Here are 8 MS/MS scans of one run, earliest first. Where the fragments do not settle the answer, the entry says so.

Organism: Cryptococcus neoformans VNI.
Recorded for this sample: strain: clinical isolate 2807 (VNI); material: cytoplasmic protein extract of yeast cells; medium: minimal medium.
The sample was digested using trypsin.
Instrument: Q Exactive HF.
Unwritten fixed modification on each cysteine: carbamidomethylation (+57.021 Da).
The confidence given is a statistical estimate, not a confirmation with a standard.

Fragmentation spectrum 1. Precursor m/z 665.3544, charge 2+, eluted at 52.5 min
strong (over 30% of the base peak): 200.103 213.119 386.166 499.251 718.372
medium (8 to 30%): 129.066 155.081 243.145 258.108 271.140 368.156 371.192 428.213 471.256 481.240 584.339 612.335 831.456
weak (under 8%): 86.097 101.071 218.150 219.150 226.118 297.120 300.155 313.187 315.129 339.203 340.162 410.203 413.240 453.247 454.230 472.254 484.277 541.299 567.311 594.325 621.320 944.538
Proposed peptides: {"GAAAN[+0.9840]IIPSSTGAAK": "99%"}
Assigned peaks: 86.097 is L/I immonium; 101.071 is a2; 129.066 is b2; 200.103 is b3; 218.150 is y2; 243.145 is a4; 258.108 is AAN[+0.9840] internal; 271.140 is b4; 300.155 is AN[+0.9840]I internal; 368.156 is b5-H2O; 371.192 is AAN[+0.9840]I internal; 386.166 is b5; 413.240 is AN[+0.9840]II internal; 471.256 is a6; 481.240 is b6-H2O; 499.251 is b6; 584.339 is a7; 594.325 is b7-H2O; 612.335 is b7; 621.320 is y7; 718.372 is y8; 831.456 is y9; 944.538 is y10

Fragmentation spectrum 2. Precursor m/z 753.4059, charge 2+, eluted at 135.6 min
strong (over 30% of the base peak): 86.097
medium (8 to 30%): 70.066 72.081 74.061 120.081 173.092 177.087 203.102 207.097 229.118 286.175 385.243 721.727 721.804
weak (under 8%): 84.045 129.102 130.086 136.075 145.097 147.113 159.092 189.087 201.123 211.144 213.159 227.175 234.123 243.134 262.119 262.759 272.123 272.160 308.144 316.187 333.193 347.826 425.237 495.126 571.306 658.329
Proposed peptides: {"TALVDASGVASLLTTS": "90%"}
Assigned peaks: 72.081 is V immonium; 74.061 is a1; 86.097 is L/I immonium; 145.097 is a2; 173.092 is b2; 189.087 is y2-H2O; 201.123 is SL internal; 203.102 is TT internal; 207.097 is y2; 213.159 is LV internal; 227.175 is LL internal; 272.160 is ASL internal; 286.175 is b3; 308.144 is y3; 316.187 is LTT internal; 385.243 is b4; 571.306 is b6

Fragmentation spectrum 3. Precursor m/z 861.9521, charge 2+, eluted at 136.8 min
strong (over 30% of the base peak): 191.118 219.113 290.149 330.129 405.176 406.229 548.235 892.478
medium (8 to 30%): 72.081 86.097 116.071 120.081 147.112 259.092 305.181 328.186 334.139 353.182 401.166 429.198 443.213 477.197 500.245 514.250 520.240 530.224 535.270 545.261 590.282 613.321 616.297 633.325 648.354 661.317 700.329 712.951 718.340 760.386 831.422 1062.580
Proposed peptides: {"AFADE[+14.0157]LGIPFLETSAK": "90%"}
Assigned peaks: 86.097 is L/I immonium; 120.081 is F immonium; 147.112 is y1; 191.118 is a2; 219.113 is b2; 259.092 is DE[+14.0157] internal; 290.149 is b3; 305.181 is y3; 330.129 is ADE[+14.0157] internal; 334.139 is FAD internal; 405.176 is b4; 406.229 is y4; 429.198 is DE[+14.0157]LG internal; 443.213 is ADE[+14.0157]L internal; 477.197 is FADE[+14.0157] internal; 520.240 is a5; 530.224 is b5-H2O; 535.270 is y5; 548.235 is b5; 633.325 is a6; 648.354 is y6; 661.317 is b6; 700.329 is b7-H2O; 718.340 is b7; 831.422 is b8; 892.478 is y8; 1062.580 is y10

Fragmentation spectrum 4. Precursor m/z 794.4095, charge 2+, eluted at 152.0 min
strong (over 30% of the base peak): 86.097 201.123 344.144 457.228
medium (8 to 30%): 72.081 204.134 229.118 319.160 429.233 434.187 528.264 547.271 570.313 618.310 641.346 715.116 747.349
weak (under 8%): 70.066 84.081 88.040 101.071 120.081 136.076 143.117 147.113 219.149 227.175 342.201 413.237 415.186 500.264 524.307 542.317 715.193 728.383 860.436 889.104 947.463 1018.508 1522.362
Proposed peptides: {"DLDILASLEALDN[+0.9840]GK": "99%"}
Assigned peaks: 84.081 is K-NH3 immonium; 86.097 is L/I immonium; 88.040 is a1; 147.113 is y1; 201.123 is a2; 204.134 is y2; 227.175 is IL internal; 229.118 is b2; 319.160 is y3; 342.201 is LDI internal; 344.144 is b3; 413.237 is DILA internal; 429.233 is a4; 434.187 is y4; 457.228 is b4; 542.317 is a5; 547.271 is y5; 570.313 is b5; 618.310 is y6; 641.346 is b6; 728.383 is b7; 747.349 is y7; 860.436 is y8; 947.463 is y9; 1018.508 is y10

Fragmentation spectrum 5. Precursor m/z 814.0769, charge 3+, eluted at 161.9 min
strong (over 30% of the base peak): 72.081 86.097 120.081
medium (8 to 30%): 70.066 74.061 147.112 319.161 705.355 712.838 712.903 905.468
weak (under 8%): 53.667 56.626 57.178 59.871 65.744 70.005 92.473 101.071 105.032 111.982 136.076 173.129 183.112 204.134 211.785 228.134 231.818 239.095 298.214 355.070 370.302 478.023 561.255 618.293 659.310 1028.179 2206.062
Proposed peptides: {"AGPNTNGSQFFITTVVTSWLDGK": "60%"}
Assigned peaks: 70.066 is P immonium; 72.081 is V immonium; 74.061 is y1^2+; 86.097 is L/I immonium; 101.071 is a2; 120.081 is F immonium; 147.112 is y1; 204.134 is y2; 319.161 is y3; 705.355 is y6; 905.468 is y8

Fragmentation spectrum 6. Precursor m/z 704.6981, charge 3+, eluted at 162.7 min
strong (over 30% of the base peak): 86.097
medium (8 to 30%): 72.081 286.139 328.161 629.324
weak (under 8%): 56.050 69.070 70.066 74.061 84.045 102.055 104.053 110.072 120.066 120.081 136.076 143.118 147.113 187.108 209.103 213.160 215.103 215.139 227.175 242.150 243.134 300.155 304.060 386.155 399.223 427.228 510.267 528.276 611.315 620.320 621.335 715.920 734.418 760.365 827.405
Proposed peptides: {"VIHDNFTIIEGLMTTVHAT": "99%"}
Assigned peaks: 72.081 is V immonium; 74.061 is T immonium; 84.045 is E-H2O immonium; 86.097 is L/I immonium; 102.055 is y1-H2O; 104.053 is M immonium; 110.072 is H immonium; 120.066 is y1; 120.081 is F immonium; 209.103 is HA internal; 213.160 is b2; 215.139 is TI internal; 227.175 is II internal; 243.134 is IE internal; 300.155 is IEG internal; 328.161 is y3; 427.228 is y4; 510.267 is y5-H2O; 528.276 is y5; 611.315 is y6-H2O; 620.320 is b11^2+; 629.324 is y6; 760.365 is y7; 827.405 is b7

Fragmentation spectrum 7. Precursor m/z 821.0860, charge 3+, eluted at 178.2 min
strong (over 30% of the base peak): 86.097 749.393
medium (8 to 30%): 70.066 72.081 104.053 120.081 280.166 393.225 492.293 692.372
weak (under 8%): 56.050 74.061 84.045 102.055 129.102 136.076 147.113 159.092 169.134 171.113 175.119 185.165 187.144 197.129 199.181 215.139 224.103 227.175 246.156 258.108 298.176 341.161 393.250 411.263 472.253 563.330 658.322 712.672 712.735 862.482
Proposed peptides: {"WTAIDALDN[+0.9840]GMPVTLIGEAVFAR": "90%"}
Assigned peaks: 70.066 is P immonium; 72.081 is V immonium; 74.061 is T immonium; 84.045 is E-H2O immonium; 86.097 is L/I immonium; 102.055 is E immonium; 104.053 is M immonium; 120.081 is F immonium; 159.092 is W immonium; 169.134 is PV-CO internal; 171.113 is IG internal; 175.119 is y1; 187.144 is TL-CO internal; 197.129 is PV internal; 199.181 is LI-CO internal; 215.139 is TL internal; 227.175 is LI internal; 246.156 is y2; 258.108 is GEA internal; 280.166 is PVT-H2O internal; 298.176 is PVT internal; 341.161 is b3-H2O; 393.225 is y3; 411.263 is PVTL internal; 472.253 is b4; 492.293 is y4; 563.330 is y5; 658.322 is b6; 692.372 is y6; 749.393 is y7; 862.482 is y8

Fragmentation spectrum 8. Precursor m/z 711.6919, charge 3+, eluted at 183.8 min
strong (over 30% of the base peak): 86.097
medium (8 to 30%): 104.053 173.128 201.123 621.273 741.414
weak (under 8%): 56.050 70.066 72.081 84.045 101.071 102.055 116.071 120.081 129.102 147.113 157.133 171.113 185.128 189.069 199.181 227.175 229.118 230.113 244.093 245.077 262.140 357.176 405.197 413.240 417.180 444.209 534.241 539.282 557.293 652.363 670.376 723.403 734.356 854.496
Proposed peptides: {"SLQDIIAILGMDELSEE[+14.0157]DK": "80%", "SLQDIIAILGMDELSE[+14.0157]EDK": "5%"}
Localization is not certain.
Assigned peaks (first sequence): 84.045 is E-H2O immonium; 86.097 is L/I immonium; 101.071 is Q immonium; 102.055 is E immonium; 104.053 is M immonium; 129.102 is y1-H2O; 147.113 is y1; 157.133 is IA-CO internal; 171.113 is LG internal; 173.128 is a2; 185.128 is IA internal; 189.069 is GM internal; 199.181 is II-CO internal; 201.123 is b2; 227.175 is II internal; 229.118 is DI internal; 244.093 is QD internal; 245.077 is DE internal; 262.140 is y2; 357.176 is LQD internal; 405.197 is y3; 413.240 is DIIA internal; 417.180 is LGMD internal; 444.209 is b4; 534.241 is y4; 539.282 is b5-H2O; 557.293 is b5; 621.273 is y5; 652.363 is b6-H2O; 670.376 is b6; 723.403 is b7-H2O; 734.356 is y6; 741.414 is b7; 854.496 is b8